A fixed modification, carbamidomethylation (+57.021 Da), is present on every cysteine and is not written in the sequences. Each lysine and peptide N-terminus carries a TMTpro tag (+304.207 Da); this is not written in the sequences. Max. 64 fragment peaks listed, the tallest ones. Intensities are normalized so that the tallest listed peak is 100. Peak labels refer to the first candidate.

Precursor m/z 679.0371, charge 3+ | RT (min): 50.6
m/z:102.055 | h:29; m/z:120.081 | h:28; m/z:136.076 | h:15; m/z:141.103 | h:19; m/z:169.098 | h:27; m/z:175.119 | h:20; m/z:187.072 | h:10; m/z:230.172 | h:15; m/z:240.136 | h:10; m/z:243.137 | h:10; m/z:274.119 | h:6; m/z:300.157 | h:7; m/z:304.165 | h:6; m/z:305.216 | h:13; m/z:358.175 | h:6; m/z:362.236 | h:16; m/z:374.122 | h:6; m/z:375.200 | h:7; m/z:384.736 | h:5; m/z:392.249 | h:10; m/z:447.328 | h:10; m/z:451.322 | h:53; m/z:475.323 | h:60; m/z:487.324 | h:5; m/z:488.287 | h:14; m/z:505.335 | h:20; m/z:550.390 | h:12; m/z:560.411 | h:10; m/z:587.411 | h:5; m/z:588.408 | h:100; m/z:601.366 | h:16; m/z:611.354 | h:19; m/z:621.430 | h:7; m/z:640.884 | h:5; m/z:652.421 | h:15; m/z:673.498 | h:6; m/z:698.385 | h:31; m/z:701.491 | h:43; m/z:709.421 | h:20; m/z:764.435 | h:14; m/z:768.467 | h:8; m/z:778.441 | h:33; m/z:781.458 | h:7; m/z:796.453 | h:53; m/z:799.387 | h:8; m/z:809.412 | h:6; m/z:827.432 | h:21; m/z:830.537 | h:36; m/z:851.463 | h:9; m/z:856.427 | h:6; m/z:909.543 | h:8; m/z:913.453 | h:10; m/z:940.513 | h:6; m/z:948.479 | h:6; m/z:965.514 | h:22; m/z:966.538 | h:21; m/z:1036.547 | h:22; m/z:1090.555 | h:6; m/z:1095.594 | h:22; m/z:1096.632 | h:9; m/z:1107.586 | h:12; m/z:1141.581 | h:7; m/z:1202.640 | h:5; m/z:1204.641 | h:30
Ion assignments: y1 (451.322), y2 (611.354), y3 (698.385), y4 (827.432), y5 (940.513), b1 (392.249), b2 (505.335), b4 (709.421), b5 (796.453), b6 (909.543), b8 (1095.594), y4-H2O (809.412), b2-H2O (487.324), b5-H2O (778.441), int. IGE (300.157), imm. E (102.055), imm. F (120.081), cleaved tag (305.216)
Plausible peptides:
- SLFGSIGEIESCK - 90%
Modifications: only the fixed ones | Monoisotopic mass: 2034.0953 Da | Error: -2.8 ppm | Share of listed intensity explained: 35% | Residues whose order the peaks leave open: F3-G4, G7-E8
Probable co-eluting peptide: GLLIEPAANSYLLAER [z=3] - y1 (175.119), y2 (304.165), y3 (375.200), b2 (475.323), y4 (488.287), b3 (588.408), y5 (601.366), b4 (701.491), y6 (764.435), b5 (830.537), y7 (851.463), y8 (965.514), y9 (1036.547), y10 (1107.586), y11 (1204.641)

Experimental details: Organism(s): Mus musculus. The sample: material: medial prefrontal cortex. Peptides were produced with trypsin as the protease. Mass spectrometer used: Orbitrap Fusion Lumos.